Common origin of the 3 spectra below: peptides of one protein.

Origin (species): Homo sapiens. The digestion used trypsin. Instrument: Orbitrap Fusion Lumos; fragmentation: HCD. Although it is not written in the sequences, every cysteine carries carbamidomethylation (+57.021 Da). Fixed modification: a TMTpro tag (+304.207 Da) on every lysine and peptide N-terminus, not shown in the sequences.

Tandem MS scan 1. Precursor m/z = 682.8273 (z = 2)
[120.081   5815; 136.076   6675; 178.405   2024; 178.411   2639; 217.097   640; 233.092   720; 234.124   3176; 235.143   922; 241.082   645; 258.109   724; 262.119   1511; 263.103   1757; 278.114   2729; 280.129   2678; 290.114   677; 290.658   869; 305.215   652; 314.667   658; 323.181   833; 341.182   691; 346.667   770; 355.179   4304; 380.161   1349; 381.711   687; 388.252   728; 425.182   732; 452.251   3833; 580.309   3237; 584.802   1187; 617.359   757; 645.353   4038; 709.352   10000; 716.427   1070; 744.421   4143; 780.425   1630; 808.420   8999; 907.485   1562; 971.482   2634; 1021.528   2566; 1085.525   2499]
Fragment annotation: y_2 280.13 | b_1 452.25 | b_2 580.31 | b_3 709.35 | b_4 808.42 | b_5 971.48 | b_6 1085.53 | y_2-H2O 262.12 | y_2-NH3 263.10 | b_3-CH4SO 645.35 | b_4-CH4SO 744.42 | b_5-CH4SO 907.49 | b_6-CH4SO 1021.53 | a_4 780.43 | QE internal 258.11 | YN internal 278.11 | YNF internal 425.18 | F immonium 120.08 | Y immonium 136.08 | cleaved tag 305.22
Best candidate: M[Oxidation]QEVYNFN (high, 99%)

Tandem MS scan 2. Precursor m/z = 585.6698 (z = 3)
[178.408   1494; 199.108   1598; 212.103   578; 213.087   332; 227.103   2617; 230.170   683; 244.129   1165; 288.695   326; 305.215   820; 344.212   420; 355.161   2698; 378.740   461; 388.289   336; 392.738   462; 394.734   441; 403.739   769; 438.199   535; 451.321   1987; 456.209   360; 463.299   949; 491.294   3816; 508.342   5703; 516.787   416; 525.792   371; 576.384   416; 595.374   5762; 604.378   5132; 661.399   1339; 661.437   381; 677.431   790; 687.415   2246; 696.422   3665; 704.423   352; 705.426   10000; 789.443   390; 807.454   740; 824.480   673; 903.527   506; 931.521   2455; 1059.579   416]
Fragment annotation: y_1 451.32 | y_2 508.34 | y_3 595.37 | y_4 696.42 | y_5 824.48 | y_7++ 525.79 | b_1 491.29 | b_2 604.38 | b_3 705.43 | b_5 931.52 | b_6 1059.58 | y_5-NH3 807.45 | y_5-H2O++ 403.74 | y_7-H2O++ 516.79 | b_3-H2O 687.42 | a_1 463.30 | a_2 576.38 | a_3 677.43 | a_5 903.53 | TP internal 199.11 | PE internal 227.10 | PEQ internal 355.16 | TPEQ internal 456.21 | cleaved tag 305.22
Best candidate: WLTPEQTSGK (high, 99%)

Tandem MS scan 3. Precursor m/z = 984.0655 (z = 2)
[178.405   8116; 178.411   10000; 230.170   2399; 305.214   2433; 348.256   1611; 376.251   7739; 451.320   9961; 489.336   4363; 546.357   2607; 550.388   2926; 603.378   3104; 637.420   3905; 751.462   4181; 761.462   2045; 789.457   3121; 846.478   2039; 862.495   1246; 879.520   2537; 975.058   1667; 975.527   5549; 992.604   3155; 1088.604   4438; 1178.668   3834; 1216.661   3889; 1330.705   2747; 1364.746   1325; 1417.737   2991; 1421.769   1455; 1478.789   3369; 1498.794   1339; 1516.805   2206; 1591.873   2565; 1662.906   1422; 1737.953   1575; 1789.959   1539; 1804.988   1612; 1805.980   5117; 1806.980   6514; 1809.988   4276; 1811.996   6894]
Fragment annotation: y_1 451.32 | y_2 550.39 | y_3 637.42 | y_4 751.46 | y_5 879.52 | y_6 992.60 | y_8 1178.67 | y_9 1364.75 | y_10 1421.77 | y_11 1478.79 | y_12 1591.87 | b_1 376.25 | b_2 489.34 | b_3 546.36 | b_4 603.38 | b_5 789.46 | b_6 846.48 | b_7 975.53 | b_8 1088.60 | b_9 1216.66 | b_10 1330.71 | b_11 1417.74 | b_12 1516.81 | y_5-NH3 862.50 | b_12-H2O 1498.79 | a_1 348.26 | a_5 761.46 | prec-H2O++ 975.06 | cleaved tag 305.21
Best candidate: ALGGWGELQNSVK (high, 99%)

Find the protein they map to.
Leukotriene A-4 hydrolase (LTA4H, P09960).

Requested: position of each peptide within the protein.
WLTPEQTSGK (118-127), ALGGWGELQNSVK (343-355), MQEVYNFN (521-528).

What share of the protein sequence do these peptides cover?
5% of the sequence (31 out of 611 residues).